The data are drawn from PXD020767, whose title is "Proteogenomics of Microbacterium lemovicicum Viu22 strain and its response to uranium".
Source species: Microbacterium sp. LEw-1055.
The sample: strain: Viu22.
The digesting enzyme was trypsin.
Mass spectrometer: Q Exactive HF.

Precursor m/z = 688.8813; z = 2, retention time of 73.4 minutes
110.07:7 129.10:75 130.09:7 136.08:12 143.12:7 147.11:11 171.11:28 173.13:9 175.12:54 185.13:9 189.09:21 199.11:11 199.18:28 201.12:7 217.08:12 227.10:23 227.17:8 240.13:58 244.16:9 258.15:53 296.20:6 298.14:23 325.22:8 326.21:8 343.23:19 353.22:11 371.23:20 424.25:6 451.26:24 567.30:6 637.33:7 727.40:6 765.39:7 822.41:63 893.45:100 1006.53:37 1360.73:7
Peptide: IGSLLAGQADYIR
Certainty: secure
Not ruled out: none close
Modified residues: none
Molecular formula: C61H101N17O19
Monoisotopic mass: 1375.7460 Da
Bond coverage: 9 of 12
Peak annotations: y8 = 893.45, y7 = 822.41, b3-H2O = 240.13, y1 = 175.12, b3 = 258.15, y9 = 1006.53, internal LL-CO = 199.18, b2 = 171.11, y3 = 451.26, b4 = 371.23, a4 = 343.23, Y immonium = 136.08, b4-H2O = 353.22, internal LA = 185.13, internal SL-CO = 173.13, internal LL = 227.17, y5 = 637.33, y6 = 765.39, internal SL = 201.12, a2 = 143.12